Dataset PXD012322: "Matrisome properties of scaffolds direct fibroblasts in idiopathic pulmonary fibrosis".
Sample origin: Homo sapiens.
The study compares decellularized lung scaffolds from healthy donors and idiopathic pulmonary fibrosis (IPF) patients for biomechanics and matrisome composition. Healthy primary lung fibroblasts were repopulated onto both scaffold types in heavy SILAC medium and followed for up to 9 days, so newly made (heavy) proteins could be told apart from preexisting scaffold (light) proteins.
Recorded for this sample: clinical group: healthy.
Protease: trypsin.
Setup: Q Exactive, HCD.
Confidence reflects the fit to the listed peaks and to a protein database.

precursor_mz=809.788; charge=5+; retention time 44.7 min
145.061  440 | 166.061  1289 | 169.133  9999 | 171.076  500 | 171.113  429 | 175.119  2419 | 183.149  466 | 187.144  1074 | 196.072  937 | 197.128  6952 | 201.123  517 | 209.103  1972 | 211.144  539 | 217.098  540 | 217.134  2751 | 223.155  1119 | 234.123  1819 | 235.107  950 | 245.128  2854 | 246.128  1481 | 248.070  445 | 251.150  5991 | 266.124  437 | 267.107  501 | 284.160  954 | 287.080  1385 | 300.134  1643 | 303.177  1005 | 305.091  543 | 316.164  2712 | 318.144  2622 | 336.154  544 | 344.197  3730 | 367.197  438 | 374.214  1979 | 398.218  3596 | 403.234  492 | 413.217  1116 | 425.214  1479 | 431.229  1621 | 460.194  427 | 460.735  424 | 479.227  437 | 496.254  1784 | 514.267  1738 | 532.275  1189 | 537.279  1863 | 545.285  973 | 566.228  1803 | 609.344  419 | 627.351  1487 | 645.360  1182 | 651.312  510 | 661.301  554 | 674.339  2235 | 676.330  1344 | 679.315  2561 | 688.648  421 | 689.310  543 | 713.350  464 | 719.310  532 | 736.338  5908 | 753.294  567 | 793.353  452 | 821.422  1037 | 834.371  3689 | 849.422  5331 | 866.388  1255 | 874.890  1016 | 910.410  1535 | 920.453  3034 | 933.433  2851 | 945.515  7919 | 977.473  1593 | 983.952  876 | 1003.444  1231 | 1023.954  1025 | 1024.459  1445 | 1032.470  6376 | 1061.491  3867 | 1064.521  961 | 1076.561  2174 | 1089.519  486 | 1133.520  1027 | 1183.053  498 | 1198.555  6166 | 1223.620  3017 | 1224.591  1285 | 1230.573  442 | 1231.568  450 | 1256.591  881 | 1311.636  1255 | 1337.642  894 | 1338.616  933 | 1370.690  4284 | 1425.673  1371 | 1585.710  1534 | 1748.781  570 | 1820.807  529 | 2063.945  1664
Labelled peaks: 175.119 y1, 303.177 y2, 374.214 y3, 537.279 y4, 674.339 y5, 834.371 y6, 933.433 y7, 1061.491 y8, 1198.555 y9, 1311.636 y10, 1425.673 y11, 713.350 y11^2+, 1585.710 y12, 793.353 y12^2+, 1748.781 y13, 874.890 y13^2+, 910.410 y14^2+, 983.952 y15^2+, 2063.945 y16, 1032.470 y16^2+, 688.648 y16^3+, 1183.053 y19^2+, 1256.591 y20^2+, 209.103 b2, 566.228 b5, 679.315 b6, 736.338 b7, 849.422 b8, 425.214 b8^2+, 920.453 b9, 460.735 b9^2+, 977.473 b10, 1064.521 b11, 1337.642 b13, 866.388 y13-NH3^2+, 1023.954 y16-NH3^2+, 217.098 b4-H2O^2+, 661.301 b6-H2O, 719.310 b7-NH3, 821.422 a8, 145.061 internal GS, 169.133 internal PV-CO, 171.113 internal LG, 183.149 internal LP-CO, 197.128 internal PV, 211.144 internal LP, 217.134 internal PF-CO, 223.155 internal IH-CO, 235.107 internal FS, 245.128 internal PF, 248.070 internal SC[+57.0215], 251.150 internal IH, 266.124 internal HQ, 287.080 internal GSC[+57.0215]-H2O, 305.091 internal GSC[+57.0215], 316.164 internal PFA, 318.144 internal FST-H2O, 336.154 internal FST, 344.197 internal PVF, 431.229 internal PVFS, 479.227 internal PFAY, 532.275 internal PVFST, 645.360 internal PVFSTL, 1024.459 y16-NH3^2+ M+1
Best candidate: AHNQDLGLAGSC[+57.0215]LPVFSTLPFAYC[+57.0215]NIHQVC[+57.0215]HYAQR
Posterior probability: 0.99
PTMs: carbamidomethylation on C12, carbamidomethylation on C24 and carbamidomethylation on C30 | Elemental formula: C178H266N52O51S3 | Bonds covered: 27 of 34 | Protein: Collagen alpha-4(IV) chain (COL4A4, P53420) | Location: 1502-1536 | Organism: Homo sapiens | Measured neutral mass: 4043.904 Da | Order taken from the database: A1-H2, N3-D5, C12-L13, P14-V15, S17-L19